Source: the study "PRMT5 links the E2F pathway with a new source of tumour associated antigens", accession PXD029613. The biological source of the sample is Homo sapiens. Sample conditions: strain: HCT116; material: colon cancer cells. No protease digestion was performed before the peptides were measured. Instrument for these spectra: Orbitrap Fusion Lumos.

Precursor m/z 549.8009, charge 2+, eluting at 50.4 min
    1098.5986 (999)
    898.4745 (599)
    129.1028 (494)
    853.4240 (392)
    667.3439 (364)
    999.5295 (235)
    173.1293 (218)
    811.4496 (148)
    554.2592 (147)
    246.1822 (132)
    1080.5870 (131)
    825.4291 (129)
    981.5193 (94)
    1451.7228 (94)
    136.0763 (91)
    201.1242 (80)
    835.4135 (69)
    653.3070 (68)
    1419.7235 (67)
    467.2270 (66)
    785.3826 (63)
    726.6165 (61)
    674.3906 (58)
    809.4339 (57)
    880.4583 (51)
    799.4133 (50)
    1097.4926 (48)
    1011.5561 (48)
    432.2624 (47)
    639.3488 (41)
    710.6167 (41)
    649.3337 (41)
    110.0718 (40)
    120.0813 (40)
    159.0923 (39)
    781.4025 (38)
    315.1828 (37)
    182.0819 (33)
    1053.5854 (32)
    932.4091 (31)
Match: SLSHELWKV [very strong]
Mods: none; Bond coverage: 7 of 8; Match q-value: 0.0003; Protein: Trinucleotide repeat-containing gene 6C protein (TNRC6C, Q9HCJ0); Location: 1702-1710; Neutral mass: 1097.587 Da; Order not fixed by the main ion series: S1-L2
Ions assigned:
immonium H: 110.0718
immonium W: 159.0923
a2: 173.1293
b2: 201.1242
y2: 246.1822
internal WK: 315.1828
y3: 432.2624
internal LSHE: 467.2270
b5: 554.2592
a6: 639.3488
b6-H2O: 649.3337
b6: 667.3439
y5: 674.3906
y6: 811.4496
a7: 825.4291
b7-H2O: 835.4135
b7: 853.4240
y7: 898.4745
b8: 981.5193
precursor: 1098.5986